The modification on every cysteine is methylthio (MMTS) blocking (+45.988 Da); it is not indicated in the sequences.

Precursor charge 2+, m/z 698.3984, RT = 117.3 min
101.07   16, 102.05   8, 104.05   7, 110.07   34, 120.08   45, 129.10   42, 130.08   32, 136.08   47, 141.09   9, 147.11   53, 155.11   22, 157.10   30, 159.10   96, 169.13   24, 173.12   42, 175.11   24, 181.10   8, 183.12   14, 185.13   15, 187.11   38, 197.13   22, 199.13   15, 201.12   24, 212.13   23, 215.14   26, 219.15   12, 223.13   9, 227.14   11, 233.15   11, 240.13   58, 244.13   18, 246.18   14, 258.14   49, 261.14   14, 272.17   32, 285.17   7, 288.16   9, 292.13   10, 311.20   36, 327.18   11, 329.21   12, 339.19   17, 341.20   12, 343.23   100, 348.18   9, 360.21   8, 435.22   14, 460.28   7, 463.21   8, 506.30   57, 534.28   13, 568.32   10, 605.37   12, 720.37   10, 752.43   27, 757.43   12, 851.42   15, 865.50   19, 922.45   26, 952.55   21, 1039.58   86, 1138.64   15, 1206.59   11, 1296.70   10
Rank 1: VGTVSSLFVYPVK (firm, 99%)
Mods: none; Molecular formula: C67H106N14O18; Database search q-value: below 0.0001; Protein match: Mitochondrial amidoxime reducing component 1 (MTARC1, F1NXH1); Residues: 53-65; Protein's organism: Gallus gallus; Neutral mass: 1394.782 Da; Stretches of unproven order: V1-G2, S6-L7
Identified fragments:
101.07   16 ?, 102.05   8 ?, 104.05   7 ?, 110.07   34 ?, 120.08   45 imm F, 129.10   42 ?, 130.08   32 ?, 136.08   47 imm Y, 141.09   9 ?, 147.11   53 y1, 155.11   22 ?, 157.10   30 b2, 159.10   96 ?, 169.13   24 ?, 173.12   42 ?, 175.11   24 ?, 181.10   8 ?, 183.12   14 ?, 185.13   15 ?, 187.11   38 ?, 197.13   22 PV internal, 199.13   15 ?, 201.12   24 ?, 212.13   23 ?, 215.14   26 ?, 219.15   12 ?, 223.13   9 ?, 227.14   11 ?, 233.15   11 ?, 240.13   58 b3-H2O, 244.13   18 ?, 246.18   14 y2, 258.14   49 b3, 261.14   14 ?, 272.17   32 ?, 285.17   7 ?, 288.16   9 TVS internal, 292.13   10 ?, 311.20   36 ?, 327.18   11 ?, 329.21   12 ?, 339.19   17 ?, 341.20   12 ?, 343.23   100 y3, 348.18   9 ?, 360.21   8 ?, 435.22   14 SSLF internal, 460.28   7 ?, 463.21   8 ?, 506.30   57 y4, 534.28   13 ?, 568.32   10 ?, 605.37   12 y5, 720.37   10 ?, 752.43   27 y6, 757.43   12 ?, 851.42   15 ?, 865.50   19 ?, 922.45   26 ?, 952.55   21 y8, 1039.58   86 y9, 1138.64   15 ?, 1206.59   11 ?, 1296.70   10 ?

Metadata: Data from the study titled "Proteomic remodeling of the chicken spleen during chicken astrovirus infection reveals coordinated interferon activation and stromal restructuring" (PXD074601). In terms of species, the sample is from Gallus gallus. Sample conditions: strain: specific-pathogen-free White Leghorn; material: spleen; time: 4 days post-infection. For digestion, trypsin was used. Instrument: Q Exactive.